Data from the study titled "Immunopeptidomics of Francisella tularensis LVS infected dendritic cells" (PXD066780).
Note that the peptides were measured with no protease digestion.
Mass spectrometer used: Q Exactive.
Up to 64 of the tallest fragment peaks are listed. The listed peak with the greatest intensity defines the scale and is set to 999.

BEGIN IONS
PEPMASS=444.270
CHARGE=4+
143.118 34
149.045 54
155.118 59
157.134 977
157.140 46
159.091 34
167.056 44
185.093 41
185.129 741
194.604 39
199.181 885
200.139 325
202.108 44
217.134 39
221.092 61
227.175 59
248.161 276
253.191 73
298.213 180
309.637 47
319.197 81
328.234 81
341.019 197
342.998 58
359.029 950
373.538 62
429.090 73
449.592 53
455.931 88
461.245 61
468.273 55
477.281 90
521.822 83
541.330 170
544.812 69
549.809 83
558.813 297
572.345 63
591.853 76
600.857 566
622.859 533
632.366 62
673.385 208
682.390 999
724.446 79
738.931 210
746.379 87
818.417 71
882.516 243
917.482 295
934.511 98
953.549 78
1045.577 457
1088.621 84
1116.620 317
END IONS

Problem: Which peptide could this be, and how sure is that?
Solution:
* LALIYGTPRAATVKAKT (prob. 99%)

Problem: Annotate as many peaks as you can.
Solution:
248.161	y2
319.197	y3
521.822	y10++
572.345	y11++
600.857	y12++
682.390	y13++
738.931	y14++
185.129	b2
298.213	b3
591.853	y12-H2O++
673.385	y13-H2O++
157.134	a2
199.181	internal LI-CO
200.139	internal KA
221.092	internal YG
227.175	internal LI
328.234	internal KAK

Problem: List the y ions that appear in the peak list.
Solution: y2, y3, y10, y11, y12, y13 and y14.

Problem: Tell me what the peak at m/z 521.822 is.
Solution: At m/z 521.822 the ion is y10++, which denotes the last 10 residues (PRAATVKAKT), charge 2+.